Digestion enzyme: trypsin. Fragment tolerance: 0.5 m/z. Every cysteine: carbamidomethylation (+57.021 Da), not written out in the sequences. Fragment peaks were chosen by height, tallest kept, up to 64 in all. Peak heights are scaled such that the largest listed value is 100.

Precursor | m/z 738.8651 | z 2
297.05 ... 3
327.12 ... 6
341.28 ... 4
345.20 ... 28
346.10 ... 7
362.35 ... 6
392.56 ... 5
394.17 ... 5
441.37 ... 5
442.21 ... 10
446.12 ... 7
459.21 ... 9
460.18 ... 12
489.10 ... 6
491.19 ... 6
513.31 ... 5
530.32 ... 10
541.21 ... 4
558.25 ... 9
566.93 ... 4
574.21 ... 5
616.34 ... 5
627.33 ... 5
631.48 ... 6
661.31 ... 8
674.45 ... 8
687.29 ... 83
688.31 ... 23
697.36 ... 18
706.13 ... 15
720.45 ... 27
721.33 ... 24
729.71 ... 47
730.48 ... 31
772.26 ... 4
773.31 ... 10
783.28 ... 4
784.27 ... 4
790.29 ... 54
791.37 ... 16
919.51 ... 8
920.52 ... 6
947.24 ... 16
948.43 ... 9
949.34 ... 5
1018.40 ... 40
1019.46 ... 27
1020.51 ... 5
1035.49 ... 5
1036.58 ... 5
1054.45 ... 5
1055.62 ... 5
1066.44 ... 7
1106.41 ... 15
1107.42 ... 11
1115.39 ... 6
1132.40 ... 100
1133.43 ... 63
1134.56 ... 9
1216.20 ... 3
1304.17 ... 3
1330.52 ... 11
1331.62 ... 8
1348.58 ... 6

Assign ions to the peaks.
ion	m/z
y3	345.20
y4	459.21
y5	530.32
y7	790.29
y8	919.51
y8(2+)	460.18
y9	1066.44
y12(2+)	697.36
b5	558.25
b6	687.29
b7	784.27
b8	947.24
b9	1018.40
b10	1132.40
b12	1330.52
y3-H2O	327.12
y4-NH3	442.21
y5-NH3	513.31
y7-H2O	772.26
y7-NH3	773.31
b4-NH3	394.17
b5-NH3	541.21
b10-NH3	1115.39
prec-H2O(2+)	729.71
b6 isotope	688.31
y7 isotope	791.37
y8 isotope	920.52
b8 isotope	948.43
b9 isotope	1019.46
b10 isotope	1133.43
b12 isotope	1331.62

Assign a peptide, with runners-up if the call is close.
1) [+26.0157]-GGNRFEPYANPTK | 0.85